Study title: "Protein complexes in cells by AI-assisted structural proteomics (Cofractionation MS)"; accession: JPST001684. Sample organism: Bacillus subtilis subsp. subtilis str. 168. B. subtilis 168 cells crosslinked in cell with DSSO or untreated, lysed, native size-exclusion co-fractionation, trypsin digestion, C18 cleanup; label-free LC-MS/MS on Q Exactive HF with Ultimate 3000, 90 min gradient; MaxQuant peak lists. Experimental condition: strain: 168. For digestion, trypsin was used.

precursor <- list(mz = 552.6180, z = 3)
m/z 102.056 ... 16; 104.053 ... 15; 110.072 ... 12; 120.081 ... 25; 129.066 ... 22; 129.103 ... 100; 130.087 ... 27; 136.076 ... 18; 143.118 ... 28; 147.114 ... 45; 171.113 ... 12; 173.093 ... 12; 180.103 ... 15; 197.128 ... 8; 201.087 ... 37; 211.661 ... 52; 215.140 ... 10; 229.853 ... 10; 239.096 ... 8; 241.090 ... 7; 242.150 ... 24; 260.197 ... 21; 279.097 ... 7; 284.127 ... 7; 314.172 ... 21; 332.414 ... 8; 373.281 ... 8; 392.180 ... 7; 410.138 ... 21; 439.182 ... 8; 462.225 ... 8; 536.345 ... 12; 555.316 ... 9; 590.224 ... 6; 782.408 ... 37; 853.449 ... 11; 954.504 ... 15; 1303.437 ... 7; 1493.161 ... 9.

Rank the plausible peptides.
AGIAEIM(+15.99)TAMDYLIK (prob. 99%)

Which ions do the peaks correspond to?
102.056 E immonium; 104.053 M immonium; 129.066 b2; 129.103 y1-H2O; 130.087 y1-NH3; 136.076 Y immonium; 147.114 y1; 242.150 b3; 260.197 y2; 314.172 IAE internal; 373.281 y3; 392.180 DYL internal; 410.138 MDY internal; 536.345 y4; 555.316 b6; 782.408 y6; 853.449 y7; 954.504 y8